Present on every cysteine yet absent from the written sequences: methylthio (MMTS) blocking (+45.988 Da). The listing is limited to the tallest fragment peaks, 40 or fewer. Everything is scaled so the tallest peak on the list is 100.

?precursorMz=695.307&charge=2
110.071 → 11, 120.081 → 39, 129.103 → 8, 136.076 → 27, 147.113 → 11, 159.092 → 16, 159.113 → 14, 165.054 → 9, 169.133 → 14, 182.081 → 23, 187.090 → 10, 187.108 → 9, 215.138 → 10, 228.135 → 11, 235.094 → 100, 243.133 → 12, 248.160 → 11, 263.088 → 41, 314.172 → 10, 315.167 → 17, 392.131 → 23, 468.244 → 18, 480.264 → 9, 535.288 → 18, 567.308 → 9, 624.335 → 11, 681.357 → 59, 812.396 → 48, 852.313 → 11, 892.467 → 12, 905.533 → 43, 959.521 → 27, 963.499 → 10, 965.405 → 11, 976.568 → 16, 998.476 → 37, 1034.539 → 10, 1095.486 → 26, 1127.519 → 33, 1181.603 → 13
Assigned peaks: y1 +K at 147.113, y2 +T at 248.160, y4 +GY at 468.244, y5 +V at 567.308, y6 +G at 624.335, y7 +G at 681.357, y8 +M at 812.396, y9 +W at 998.476, y10 +E at 1127.519, b2 +CI at 263.088, b3 +E at 392.131, y1-18 at 129.103, a2 at 235.094, int(IE-28) at 215.138, int(IE) at 243.133, imm. Y at 136.076, imm. W at 159.092
Putative IDs:
1. CIEWMGGVGYTK	0.99
Mods: only the fixed ones
Monoisotopic mass: 1388.5927 Da
Share of listed intensity explained: 56%
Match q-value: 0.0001
Protein match: Short/branched chain specific acyl-CoA dehydrogenase, mitochondrial (Acadsb, P70584)
Neutral mass: 1388.599 Da
Order not shown by the fragments: C1-I2, G9-Y10

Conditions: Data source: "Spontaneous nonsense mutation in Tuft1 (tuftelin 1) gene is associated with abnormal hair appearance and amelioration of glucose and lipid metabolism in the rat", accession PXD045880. Species sampled: Rattus norvegicus. Conditions of this sample: strain: BXH6 recombinant inbred; material: liver; genotype: Tuft1 nonsense mutant. The enzyme used for digestion was trypsin. Measured on Orbitrap Exploris 480 (HCD).